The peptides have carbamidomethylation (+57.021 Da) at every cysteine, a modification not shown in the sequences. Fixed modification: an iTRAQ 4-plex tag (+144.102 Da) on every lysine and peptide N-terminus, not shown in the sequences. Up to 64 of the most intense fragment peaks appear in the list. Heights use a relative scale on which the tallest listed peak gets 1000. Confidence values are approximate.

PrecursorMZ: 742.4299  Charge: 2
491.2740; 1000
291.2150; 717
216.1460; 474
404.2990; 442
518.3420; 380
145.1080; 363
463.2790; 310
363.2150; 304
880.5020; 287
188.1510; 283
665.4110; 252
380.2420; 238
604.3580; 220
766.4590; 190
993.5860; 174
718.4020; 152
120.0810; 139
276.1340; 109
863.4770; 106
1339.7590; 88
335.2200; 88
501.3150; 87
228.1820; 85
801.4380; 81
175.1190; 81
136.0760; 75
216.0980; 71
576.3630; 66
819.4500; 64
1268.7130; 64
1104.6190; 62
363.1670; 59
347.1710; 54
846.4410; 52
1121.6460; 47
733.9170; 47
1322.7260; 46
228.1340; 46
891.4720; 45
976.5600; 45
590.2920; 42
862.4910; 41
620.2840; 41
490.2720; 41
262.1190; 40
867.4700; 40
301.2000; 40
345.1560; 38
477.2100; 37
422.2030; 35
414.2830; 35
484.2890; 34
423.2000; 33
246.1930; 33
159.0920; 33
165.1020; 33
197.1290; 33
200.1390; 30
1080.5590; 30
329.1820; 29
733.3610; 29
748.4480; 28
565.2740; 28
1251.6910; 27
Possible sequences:
1. AFQINTFNLK (confidence 0.99)
Share of listed intensity explained: 84% | Cleavages seen: 9 of 9 | Taxon: Mus musculus | Neutral mass: 1482.845 Da
What each peak is: 120.0810 [immonium F], 145.1080 [tag ion], 188.1510 [a1], 200.1390 [IN-CO internal], 216.0980 [NT internal], 216.1460 [b1], 228.1340 [IN internal], 262.1190 [FN internal], 276.1340 [FQ internal], 291.2150 [y1], 329.1820 [INT internal], 335.2200 [a2], 345.1560 [NTF-H2O internal], 363.1670 [NTF internal], 363.2150 [b2], 404.2990 [y2], 463.2790 [a3], 477.2100 [NTFN internal], 491.2740 [b3], 501.3150 [y3-NH3], 518.3420 [y3], 576.3630 [a4], 604.3580 [b4], 665.4110 [y4], 718.4020 [b5], 733.9170 [parent-NH3 2+], 748.4480 [y5-H2O], 766.4590 [y5], 801.4380 [b6-H2O], 819.4500 [b6], 862.4910 [y6-H2O], 863.4770 [y6-NH3], 880.5020 [y6], 976.5600 [y7-NH3], 993.5860 [y7], 1080.5590 [b8], 1104.6190 [y8-NH3], 1121.6460 [y8], 1251.6910 [y9-NH3], 1268.7130 [y9]

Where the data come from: The sample originates from Mus musculus. Conditions of this sample: material: sperm; itraq mix: Cmtm4 knockout and wild type. Peptides were generated by digestion with trypsin. Analysis was carried out on Q Exactive.